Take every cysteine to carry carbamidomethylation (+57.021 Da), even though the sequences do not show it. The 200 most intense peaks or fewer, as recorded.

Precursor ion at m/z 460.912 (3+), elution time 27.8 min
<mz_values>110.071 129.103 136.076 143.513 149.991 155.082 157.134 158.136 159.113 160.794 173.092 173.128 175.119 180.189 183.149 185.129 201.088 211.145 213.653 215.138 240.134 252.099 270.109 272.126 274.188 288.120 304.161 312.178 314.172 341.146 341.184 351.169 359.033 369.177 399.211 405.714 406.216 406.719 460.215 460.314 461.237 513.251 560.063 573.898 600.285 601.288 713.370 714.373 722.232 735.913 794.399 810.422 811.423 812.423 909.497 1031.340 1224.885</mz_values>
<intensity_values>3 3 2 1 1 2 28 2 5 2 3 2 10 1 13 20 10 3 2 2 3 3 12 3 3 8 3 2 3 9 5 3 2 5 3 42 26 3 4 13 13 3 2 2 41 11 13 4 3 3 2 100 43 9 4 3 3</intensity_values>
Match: LAEASVPLSNSHR [very high]
Elemental formula: C58H97N19O20
Theoretical neutral mass: 1379.7157 Da
Matched intensity: 80%
Cleavages seen: 10 of 12
Species: Homo sapiens
Neutral mass: 1379.714 Da
Peak identities:
110.071 → immonium H
157.134 → a(2)
158.136 → a(2) iso1
173.092 → AE-CO internal
175.119 → y(1)
183.149 → PL-CO internal
185.129 → b(2)
201.088 → AE internal
211.145 → PL internal
270.109 → EAS-H2O internal
272.126 → AEA internal
288.120 → EAS internal
312.178 → y(2)
314.172 → b(3)
399.211 → y(3)
405.714 → y(7)^2
406.216 → y(7)^2 iso1
406.719 → y(7)^2 iso2
513.251 → y(4)
600.285 → y(5)
601.288 → y(5) iso1
713.370 → y(6)
714.373 → y(6) iso1
810.422 → y(7)
811.423 → y(7) iso1
812.423 → y(7) iso2
909.497 → y(8)

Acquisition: The origin of the sample is Homo sapiens. Fragmentation | HCD.